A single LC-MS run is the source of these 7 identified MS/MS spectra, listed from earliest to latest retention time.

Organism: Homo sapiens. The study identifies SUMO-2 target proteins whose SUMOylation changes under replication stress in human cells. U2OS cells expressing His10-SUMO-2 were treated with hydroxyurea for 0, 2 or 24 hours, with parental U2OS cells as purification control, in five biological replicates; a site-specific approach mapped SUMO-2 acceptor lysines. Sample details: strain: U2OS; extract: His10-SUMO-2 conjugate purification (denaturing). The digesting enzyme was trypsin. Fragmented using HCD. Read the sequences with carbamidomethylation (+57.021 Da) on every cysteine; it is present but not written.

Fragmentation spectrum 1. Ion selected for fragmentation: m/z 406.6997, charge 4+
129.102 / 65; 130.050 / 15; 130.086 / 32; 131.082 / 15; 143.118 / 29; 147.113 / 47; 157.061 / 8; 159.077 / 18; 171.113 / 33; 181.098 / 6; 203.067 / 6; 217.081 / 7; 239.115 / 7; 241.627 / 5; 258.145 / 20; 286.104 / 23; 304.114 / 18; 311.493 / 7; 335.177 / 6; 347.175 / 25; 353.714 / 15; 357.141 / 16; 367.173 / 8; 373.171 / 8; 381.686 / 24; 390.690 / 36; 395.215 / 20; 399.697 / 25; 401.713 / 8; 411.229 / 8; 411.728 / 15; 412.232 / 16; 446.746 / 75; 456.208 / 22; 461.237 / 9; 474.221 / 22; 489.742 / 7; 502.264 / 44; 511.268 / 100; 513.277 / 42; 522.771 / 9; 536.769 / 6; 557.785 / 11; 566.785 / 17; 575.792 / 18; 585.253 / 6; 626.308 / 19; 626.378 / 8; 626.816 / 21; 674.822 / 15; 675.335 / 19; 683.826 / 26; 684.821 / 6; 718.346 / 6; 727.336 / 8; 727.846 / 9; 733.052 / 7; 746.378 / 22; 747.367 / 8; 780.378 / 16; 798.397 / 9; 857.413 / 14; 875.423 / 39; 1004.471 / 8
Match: VASDTEEADRTSSKK
Estimated confidence: firm
Peak labels: 129.10 -> y1-H2O | 130.09 -> y1-NH3 | 131.08 -> AS-CO internal | 143.12 -> a2 | 147.11 -> y1 | 159.08 -> AS internal | 171.11 -> b2 | 203.07 -> SD internal | 217.08 -> DT internal | 258.15 -> b3 | 286.10 -> SDT-H2O internal | 304.11 -> SDT internal | 353.71 -> y6++ | 373.17 -> b4 | 411.23 -> y7++ | 446.75 -> y8++ | 456.21 -> b5-H2O | 474.22 -> b5 | 502.26 -> y9-H2O++ | 511.27 -> y9++ | 566.79 -> y10-H2O++ | 575.79 -> y10++ | 585.25 -> b6-H2O | 626.31 -> y11++ | 674.82 -> y12-H2O++ | 683.83 -> y12++ | 727.34 -> y13++

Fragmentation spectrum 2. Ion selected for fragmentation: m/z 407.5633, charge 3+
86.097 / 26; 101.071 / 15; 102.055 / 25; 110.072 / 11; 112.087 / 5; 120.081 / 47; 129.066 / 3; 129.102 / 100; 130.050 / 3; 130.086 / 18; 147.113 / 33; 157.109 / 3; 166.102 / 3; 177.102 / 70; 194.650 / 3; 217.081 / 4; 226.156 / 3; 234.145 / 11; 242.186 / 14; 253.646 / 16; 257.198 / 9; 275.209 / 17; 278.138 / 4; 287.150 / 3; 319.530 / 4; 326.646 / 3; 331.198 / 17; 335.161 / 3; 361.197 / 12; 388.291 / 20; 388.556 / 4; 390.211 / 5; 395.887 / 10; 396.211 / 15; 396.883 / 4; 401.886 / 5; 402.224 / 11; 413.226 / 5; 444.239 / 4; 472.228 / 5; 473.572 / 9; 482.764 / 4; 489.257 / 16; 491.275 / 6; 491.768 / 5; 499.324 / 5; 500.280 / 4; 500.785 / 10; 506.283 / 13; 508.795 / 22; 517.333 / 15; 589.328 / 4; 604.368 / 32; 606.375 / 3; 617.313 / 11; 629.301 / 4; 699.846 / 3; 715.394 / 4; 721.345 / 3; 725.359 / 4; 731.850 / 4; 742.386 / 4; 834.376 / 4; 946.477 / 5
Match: GFRQQSELKK
Estimated confidence: firm
Peak labels: 86.10 -> immonium L/I | 101.07 -> immonium Q | 102.06 -> immonium E | 112.09 -> immonium R-NH3 | 120.08 -> immonium F | 129.10 -> y1-H2O | 130.09 -> y1-NH3 | 147.11 -> y1 | 177.10 -> a2 | 194.65 -> y3++ | 217.08 -> SE internal | 242.19 -> LK internal | 257.20 -> y2-H2O | 275.21 -> y2 | 361.20 -> b3 | 388.29 -> y3 | 388.56 -> y9+++ | 401.89 -> precursor-NH3+++ | 413.23 -> RQQ internal | 472.23 -> b4-NH3 | 489.26 -> b4 | 499.32 -> y4-H2O | 500.28 -> y8-NH3++ | 508.80 -> y8++ | 517.33 -> y4 | 604.37 -> y5 | 617.31 -> b5 | 715.39 -> y6-NH3 | 946.48 -> b8

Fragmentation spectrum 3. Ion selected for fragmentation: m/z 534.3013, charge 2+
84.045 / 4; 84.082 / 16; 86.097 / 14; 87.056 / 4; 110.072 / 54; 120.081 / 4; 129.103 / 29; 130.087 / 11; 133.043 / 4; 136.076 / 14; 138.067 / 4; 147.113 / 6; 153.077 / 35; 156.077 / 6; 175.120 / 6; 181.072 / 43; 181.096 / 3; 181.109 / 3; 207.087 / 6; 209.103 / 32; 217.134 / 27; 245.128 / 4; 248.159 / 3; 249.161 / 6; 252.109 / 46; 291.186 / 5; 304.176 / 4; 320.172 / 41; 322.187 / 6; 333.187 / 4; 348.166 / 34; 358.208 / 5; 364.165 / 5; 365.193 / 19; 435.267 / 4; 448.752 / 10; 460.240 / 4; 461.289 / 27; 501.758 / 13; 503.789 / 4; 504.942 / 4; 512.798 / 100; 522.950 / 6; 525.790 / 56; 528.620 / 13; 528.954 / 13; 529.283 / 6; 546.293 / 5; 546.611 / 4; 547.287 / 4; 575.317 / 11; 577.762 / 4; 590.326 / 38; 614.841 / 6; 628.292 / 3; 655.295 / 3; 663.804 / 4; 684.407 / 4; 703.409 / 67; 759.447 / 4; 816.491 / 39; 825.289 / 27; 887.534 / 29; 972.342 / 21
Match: [Carbamyl]-HALLEGRTK
Estimated confidence: firm
Peak labels: 84.05 -> immonium E-H2O | 84.08 -> immonium K-NH3 | 86.10 -> immonium L/I | 110.07 -> immonium H | 129.10 -> y1-H2O | 130.09 -> y1-NH3 | 147.11 -> y1 | 153.08 -> a1 | 181.07 -> b1 | 248.16 -> y2 | 252.11 -> b2 | 365.19 -> b3 | 435.27 -> y8-H2O++ | 525.79 -> precursor-NH3++ | 590.33 -> y5 | 703.41 -> y6 | 816.49 -> y7 | 887.53 -> y8

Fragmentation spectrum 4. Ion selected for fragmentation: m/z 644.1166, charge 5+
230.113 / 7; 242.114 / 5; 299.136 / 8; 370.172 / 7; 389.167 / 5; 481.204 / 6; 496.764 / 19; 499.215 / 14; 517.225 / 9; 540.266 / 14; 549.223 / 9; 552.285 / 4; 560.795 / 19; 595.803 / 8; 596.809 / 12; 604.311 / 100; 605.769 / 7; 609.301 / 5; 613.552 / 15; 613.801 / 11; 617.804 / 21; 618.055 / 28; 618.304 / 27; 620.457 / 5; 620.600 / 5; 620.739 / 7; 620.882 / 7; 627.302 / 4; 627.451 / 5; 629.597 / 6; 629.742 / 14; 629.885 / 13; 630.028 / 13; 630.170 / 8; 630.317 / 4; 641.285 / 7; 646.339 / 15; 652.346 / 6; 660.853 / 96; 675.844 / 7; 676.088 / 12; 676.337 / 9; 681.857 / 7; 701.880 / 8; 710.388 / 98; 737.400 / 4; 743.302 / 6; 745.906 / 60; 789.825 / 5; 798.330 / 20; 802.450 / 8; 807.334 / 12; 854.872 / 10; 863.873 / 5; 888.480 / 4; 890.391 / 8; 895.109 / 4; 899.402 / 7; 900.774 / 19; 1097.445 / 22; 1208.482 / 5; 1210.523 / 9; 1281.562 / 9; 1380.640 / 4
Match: GATSAEPGSSNHTNMGNLAVLSQGNTSSSRRK
Estimated confidence: good
Peak labels: 230.11 -> b3 | 242.11 -> PGS internal | 299.14 -> b4-H2O | 370.17 -> b5-H2O | 389.17 -> TSAE internal | 496.76 -> y9++ | 499.22 -> b6-H2O | 517.23 -> b6 | 552.29 -> y10-NH3++ | 560.80 -> y10++ | 595.80 -> y11-NH3++ | 604.31 -> y11++ | 660.85 -> y12++ | 701.88 -> y13-NH3++ | 710.39 -> y13++ | 745.91 -> y14++ | 798.33 -> b17-H2O++ | 802.45 -> y15++ | 807.33 -> b17++ | 854.87 -> b18-H2O++ | 863.87 -> b18++ | 890.39 -> b19-H2O++ | 899.40 -> b19++ | 900.77 -> y26+++

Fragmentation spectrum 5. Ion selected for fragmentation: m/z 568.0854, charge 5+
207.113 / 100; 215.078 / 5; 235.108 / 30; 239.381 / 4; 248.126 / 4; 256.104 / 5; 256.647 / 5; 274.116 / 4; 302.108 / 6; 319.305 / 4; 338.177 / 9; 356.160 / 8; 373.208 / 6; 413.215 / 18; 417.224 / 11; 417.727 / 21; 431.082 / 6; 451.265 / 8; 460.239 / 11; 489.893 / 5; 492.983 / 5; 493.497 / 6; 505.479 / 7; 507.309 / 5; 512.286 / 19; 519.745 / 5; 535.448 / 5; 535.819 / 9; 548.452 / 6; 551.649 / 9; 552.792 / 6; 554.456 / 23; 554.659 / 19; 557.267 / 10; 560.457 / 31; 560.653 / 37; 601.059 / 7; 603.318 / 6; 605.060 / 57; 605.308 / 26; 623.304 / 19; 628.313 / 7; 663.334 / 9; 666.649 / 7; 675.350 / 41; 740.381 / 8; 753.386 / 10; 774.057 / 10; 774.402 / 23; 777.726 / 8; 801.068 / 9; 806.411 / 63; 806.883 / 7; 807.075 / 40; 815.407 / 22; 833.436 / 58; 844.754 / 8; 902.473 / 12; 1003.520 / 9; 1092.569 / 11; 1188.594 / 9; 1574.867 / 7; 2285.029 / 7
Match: AYANPTVVRCEIHHGQTGGIYVHEK
Estimated confidence: good
Peak labels: 207.11 -> y3++ | 235.11 -> b2 | 256.65 -> y4++ | 338.18 -> y5++ | 413.22 -> y3 | 512.29 -> y4 | 663.33 -> y12++ | 675.35 -> y5 | 740.38 -> y19+++ | 774.06 -> y20+++ | 806.41 -> y21+++ | 902.47 -> y8 | 1003.52 -> y9 | 1188.59 -> y11

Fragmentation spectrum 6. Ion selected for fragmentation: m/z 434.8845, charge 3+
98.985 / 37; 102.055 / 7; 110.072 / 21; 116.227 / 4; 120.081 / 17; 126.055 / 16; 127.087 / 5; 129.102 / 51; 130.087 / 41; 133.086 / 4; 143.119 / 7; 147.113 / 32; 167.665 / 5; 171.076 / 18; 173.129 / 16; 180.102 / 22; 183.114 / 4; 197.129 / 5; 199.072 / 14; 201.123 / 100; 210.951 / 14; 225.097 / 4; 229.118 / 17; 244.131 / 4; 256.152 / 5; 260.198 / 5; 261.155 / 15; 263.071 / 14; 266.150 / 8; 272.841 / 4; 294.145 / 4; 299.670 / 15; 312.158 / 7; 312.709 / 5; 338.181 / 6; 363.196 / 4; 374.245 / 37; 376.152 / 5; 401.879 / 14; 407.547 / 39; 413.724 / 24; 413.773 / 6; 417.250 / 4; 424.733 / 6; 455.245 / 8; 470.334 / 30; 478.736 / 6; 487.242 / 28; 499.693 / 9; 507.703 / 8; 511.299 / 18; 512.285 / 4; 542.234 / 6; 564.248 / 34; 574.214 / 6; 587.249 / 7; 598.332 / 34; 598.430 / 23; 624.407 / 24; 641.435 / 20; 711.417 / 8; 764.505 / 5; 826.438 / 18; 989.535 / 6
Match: ESLM[Oxidation]DLSHLNK
Estimated confidence: firm
Peak labels: 102.06 -> a1 | 110.07 -> immonium H | 129.10 -> y1-H2O | 130.09 -> y1-NH3 | 147.11 -> y1 | 199.07 -> b2-H2O | 244.13 -> y2-NH3 | 256.15 -> y4++ | 261.16 -> y2 | 299.67 -> y5++ | 312.16 -> b3-H2O | 338.18 -> LSH internal | 374.25 -> y3 | 376.15 -> LM[Oxidation]D internal | 413.72 -> y7++ | 455.25 -> y8-CH4SO++ | 478.74 -> y8-NH3++ | 487.24 -> y8++ | 511.30 -> y4 | 574.21 -> b5-H2O | 598.33 -> y5 | 711.42 -> y6 | 826.44 -> y7

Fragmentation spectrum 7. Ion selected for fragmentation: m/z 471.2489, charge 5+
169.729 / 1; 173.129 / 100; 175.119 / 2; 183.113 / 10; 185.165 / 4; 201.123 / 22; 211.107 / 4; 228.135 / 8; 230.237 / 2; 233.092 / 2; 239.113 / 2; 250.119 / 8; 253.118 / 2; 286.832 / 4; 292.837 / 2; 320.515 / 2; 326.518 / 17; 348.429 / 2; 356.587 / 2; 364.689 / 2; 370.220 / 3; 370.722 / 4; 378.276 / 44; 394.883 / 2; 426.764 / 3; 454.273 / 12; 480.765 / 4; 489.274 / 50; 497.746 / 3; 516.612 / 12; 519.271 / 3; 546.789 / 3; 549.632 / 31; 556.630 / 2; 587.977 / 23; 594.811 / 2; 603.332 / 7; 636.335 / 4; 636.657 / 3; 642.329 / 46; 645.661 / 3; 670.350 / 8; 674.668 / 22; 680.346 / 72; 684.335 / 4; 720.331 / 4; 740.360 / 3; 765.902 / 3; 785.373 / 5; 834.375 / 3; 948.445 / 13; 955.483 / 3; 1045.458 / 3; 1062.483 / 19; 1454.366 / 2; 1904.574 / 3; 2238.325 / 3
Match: TVINYDVARDIDTHTHRIGR
Estimated confidence: firm
Peak labels: 173.13 -> a2 | 175.12 -> y1 | 183.11 -> b2-H2O | 201.12 -> b2 | 228.14 -> IN internal | 239.11 -> TH internal | 292.84 -> y7+++ | 326.52 -> y8+++ | 370.22 -> y6++ | 480.77 -> y8-NH3++ | 489.27 -> y8++ | 516.61 -> y13+++ | 546.79 -> y9++ | 549.63 -> y14+++ | 587.98 -> y15+++ | 594.81 -> y10-NH3++ | 603.33 -> y10++ | 642.33 -> y16+++ | 680.35 -> y17+++ | 765.90 -> y13-NH3++